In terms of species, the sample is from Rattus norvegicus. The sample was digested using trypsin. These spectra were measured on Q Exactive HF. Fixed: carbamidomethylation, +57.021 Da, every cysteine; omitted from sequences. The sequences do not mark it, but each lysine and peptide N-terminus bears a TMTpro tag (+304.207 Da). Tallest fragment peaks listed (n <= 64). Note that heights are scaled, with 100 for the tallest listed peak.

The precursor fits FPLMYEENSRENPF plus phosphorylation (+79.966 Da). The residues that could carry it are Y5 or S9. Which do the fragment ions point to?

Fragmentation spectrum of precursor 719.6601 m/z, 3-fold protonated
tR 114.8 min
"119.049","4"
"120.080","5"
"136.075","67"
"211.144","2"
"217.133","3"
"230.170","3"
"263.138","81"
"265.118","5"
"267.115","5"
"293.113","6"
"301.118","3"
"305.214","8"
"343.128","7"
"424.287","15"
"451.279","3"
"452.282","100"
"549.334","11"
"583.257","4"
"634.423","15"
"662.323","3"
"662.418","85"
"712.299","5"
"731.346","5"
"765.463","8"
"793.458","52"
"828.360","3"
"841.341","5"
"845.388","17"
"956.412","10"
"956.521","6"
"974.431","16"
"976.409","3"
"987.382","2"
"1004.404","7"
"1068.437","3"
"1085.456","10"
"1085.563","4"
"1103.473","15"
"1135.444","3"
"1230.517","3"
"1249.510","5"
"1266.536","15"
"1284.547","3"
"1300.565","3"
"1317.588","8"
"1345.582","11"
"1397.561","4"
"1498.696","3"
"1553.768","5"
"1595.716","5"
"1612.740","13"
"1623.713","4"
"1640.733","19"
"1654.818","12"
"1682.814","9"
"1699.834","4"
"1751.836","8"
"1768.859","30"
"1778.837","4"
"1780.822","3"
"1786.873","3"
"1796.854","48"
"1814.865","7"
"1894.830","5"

The modification must be on S9, not on Y5, to fit b5 at 956.521 and b6 at 1085.563. Modification site S9, peptide FPLMYEENS(ph)RENPF.

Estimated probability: 0.99
Annotation: imm. F at 120.080; imm. Y at 136.075; PL internal at 211.144; y2 at 263.138; YE-CO internal at 265.118; YE internal at 293.113; intact tag at 305.214; a1 at 424.287; b1 at 452.282; b2 at 549.334; a3 at 634.423; y5 at 662.323; b3 at 662.418; y6-H3PO4 at 731.346; a4 at 765.463; b4 at 793.458; y7-H3PO4 at 845.388; b5 at 956.521; y8-H3PO4 at 974.431; b6 at 1085.563; y9-H3PO4 at 1103.473; y10-H3PO4 at 1266.536; b10-H3PO4 at 1553.768; b11-H3PO4 at 1682.814; b12-H3PO4 at 1796.854; b12 at 1894.830